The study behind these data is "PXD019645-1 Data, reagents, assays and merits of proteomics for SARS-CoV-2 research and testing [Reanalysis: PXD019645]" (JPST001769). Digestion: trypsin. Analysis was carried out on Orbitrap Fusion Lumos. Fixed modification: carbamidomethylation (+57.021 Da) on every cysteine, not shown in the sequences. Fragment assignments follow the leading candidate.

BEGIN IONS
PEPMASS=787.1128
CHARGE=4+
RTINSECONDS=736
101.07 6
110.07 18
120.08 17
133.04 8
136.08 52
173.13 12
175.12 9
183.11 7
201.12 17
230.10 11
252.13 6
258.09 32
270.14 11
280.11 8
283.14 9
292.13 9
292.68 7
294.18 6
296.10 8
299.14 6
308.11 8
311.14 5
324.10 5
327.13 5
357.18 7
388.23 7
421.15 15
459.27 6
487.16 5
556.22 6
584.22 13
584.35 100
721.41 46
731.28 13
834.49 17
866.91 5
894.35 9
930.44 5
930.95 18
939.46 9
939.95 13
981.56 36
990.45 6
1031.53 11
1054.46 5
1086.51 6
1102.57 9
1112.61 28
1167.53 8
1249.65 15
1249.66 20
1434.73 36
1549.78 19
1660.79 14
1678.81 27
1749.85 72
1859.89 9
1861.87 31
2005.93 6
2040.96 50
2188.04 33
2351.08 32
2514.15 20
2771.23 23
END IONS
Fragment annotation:
ion	m/z
y1+ +R	175.12
y3+ +NV	388.23
y5+ +PV	584.35
y5++	292.68
y6+ +H	721.41
y7+ +L	834.49
y8+ +F	981.56
y9+ +M	1112.61
y10+ +H	1249.66
y12+ +GQ	1434.73
y13+ +D	1549.78
y14+ +E	1678.81
y15+ +A	1749.85
y16++ +Q	939.46
y17+ +Y	2040.96
y18+ +F	2188.04
y19+ +Y	2351.08
y20+ +Y	2514.15
y22+ +PC	2771.23
b2+ +LS	201.12
y14-H2O+	1660.79
y15-NH3++	866.91
y16-H2O+	1859.89
y16-H2O++	930.44
y16-NH3++	930.95
y19-NH3++	1167.53
b2-H2O+	183.11
b3-H2O+	270.14
b4-H2O+	357.18
a2+	173.13
int PC-CO	230.10
int PC	258.09
int YF-CO	283.14
int YQ	292.13
int CY-CO	296.10
int YY-CO	299.14
int YF	311.14
int CY	324.10
int YY	327.13
int PCY	421.15
int CYY	487.16
int PCYYF	731.28
int PCYYFY	894.35
imm Q	101.07
imm H	110.07
imm F	120.08
imm C(cam)	133.04
imm Y	136.08
y16++ 13C	939.95
Sequence: LSSSPCYYFYQAEDGQHMFLHPVNVR
Assignment confidence: 99%
Modified residues: only the fixed ones | Formula: C142H201N37O41S2 | Theoretical neutral mass: 3144.4222 Da | Mass error: -0.0 ppm | Explained intensity: 87% | Cleavages seen: 19 of 25 | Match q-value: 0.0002 | Neutral mass: 3144.422 Da | Residues whose order the peaks leave open: L1-S2, P5-C6, G15-Q16, P22-V23, N24-V25